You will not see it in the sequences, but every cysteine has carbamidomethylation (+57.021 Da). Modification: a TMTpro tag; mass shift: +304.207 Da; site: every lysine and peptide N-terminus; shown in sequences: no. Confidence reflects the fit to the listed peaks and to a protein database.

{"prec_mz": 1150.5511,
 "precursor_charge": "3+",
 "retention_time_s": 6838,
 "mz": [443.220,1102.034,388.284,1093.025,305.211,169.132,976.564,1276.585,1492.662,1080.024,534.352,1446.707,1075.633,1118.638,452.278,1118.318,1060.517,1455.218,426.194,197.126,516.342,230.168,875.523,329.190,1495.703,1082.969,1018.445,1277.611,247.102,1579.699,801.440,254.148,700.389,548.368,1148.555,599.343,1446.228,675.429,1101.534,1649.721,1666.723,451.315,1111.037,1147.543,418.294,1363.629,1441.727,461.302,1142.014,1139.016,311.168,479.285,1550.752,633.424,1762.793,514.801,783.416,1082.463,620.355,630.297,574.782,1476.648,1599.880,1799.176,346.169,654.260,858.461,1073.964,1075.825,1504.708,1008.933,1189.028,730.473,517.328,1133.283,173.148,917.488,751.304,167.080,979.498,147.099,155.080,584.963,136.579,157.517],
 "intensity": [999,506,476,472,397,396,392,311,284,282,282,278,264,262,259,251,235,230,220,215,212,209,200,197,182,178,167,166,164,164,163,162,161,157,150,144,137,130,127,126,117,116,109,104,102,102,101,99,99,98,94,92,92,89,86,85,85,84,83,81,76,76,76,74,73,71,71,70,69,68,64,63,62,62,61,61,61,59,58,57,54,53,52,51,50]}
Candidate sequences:
1. FFTTGSDSESESSLS[+79.9663]GEELVTKPVGGN (0.90)
2. FFTTGSDSESESS[+79.9663]LSGEELVTKPVGGN (0.05)
Positional isomers that this scan does not fully resolve.
Modifications: phosphorylation on S15
Chemical formula: C133[13C]14H232N31[15N]4O57P
Error: -3.1 ppm
Bond coverage: 18 of 26
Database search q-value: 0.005
Measured neutral mass: 3448.631 Da
Order not fixed by the main ion series: S6-D7, L14-L19, G25-N27
Peak labels for the leading candidate: y3+ = 247.10 | y4+ = 346.17 | y5+ = 443.22 | y6+ = 875.52 | y7+ = 976.56 | y8+ = 1075.63 | b1+ = 452.28 | b2+ = 599.34 | b3+ = 700.39 | b4+ = 801.44 | b5+ = 858.46 | b7+ = 1060.52 | b8+ = 1147.54 | b9+ = 1276.59 | b10+ = 1363.63 | b11+ = 1492.66 | b12+ = 1579.70 | b13+ = 1666.72 | y5-NH3+ = 426.19 | b22-H3PO4++ = 1455.22 | b22-NH3++ = 1495.70 | int PVG = 254.15 | int PVGG = 311.17 | int VTK = 633.42 | int VTKP = 730.47 | intact tag = 305.21

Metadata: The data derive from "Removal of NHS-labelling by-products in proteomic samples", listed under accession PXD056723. Species in the dataset: Homo sapiens and Bos taurus. The sample: strain: Expi293; material: cell line tryptic peptides; treatment: pooled quench conditions; extract: phosphopeptide enriched (Zr IMAC); pooled channels: Tris, hydroxylamine, methylamine quench. The proteins were cleaved with trypsin. These are HCD spectra acquired on Orbitrap Ascend.